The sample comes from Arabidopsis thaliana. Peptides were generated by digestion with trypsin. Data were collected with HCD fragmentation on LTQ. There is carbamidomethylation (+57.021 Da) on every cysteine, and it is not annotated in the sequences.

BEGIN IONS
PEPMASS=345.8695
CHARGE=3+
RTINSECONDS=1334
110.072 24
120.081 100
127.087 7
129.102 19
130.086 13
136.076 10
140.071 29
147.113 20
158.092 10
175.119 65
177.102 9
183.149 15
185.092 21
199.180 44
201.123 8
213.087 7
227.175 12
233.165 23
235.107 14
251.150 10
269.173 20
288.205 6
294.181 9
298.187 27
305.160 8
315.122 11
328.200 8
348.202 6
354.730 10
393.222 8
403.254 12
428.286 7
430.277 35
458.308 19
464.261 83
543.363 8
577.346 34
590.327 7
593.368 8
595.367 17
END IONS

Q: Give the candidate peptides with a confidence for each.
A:
#1 ETPLHLAVR, 99%

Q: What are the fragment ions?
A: 110.07 imm H; 158.09 y1-NH3; 175.12 y1; 213.09 b2-H2O; 269.17 y7+++; 298.19 y5++; 328.20 y3-NH3; 348.20 internal PLH; 354.73 y6++; 403.25 y7++; 458.31 y4; 595.37 y5